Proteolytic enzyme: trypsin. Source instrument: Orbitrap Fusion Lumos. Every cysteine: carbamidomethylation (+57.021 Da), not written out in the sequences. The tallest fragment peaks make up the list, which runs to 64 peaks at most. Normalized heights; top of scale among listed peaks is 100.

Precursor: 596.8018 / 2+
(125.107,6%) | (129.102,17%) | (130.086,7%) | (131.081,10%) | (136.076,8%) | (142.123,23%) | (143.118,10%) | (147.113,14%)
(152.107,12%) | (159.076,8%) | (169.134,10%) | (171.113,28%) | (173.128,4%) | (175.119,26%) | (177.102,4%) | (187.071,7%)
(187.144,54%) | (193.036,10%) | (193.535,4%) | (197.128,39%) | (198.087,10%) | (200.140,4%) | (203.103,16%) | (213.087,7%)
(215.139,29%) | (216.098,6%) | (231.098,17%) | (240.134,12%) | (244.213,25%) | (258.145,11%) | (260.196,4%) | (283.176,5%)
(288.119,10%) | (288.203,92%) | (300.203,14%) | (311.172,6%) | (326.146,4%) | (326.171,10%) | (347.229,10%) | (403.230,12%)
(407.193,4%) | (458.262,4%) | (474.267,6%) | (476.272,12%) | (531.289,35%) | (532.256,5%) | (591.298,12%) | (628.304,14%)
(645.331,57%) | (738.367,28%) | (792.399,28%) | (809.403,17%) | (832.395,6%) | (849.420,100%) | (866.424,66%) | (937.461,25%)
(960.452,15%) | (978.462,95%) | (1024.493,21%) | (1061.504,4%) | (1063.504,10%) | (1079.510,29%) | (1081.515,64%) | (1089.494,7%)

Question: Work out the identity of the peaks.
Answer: {"internal EG-CO": 159.076, "y1": 175.119, "internal EG": 187.071, "a2": 187.144, "b2-H2O": 197.128, "internal TE-CO": 203.103, "internal TE-H2O": 213.087, "b2": 215.139, "internal TE": 231.098, "internal TEG": 288.119, "y2": 288.203, "b3-H2O": 326.171, "y3": 403.230, "y4": 474.267, "y5": 531.289, "y6-NH3": 628.304, "y6": 645.331, "y7": 792.399, "y8-NH3": 832.395, "y8": 849.420, "y9-H2O": 960.452, "y9": 978.462, "y10-H2O": 1061.504, "y10": 1079.510}

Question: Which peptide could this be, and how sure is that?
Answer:
- LTEGFNGADLR (confidence 0.99)
Another precursor seems to contribute: VPGAQFESDIK (2+), giving y1 147.113, y2 260.196, y5 591.298, y6 738.367, y7 866.424, y8 937.461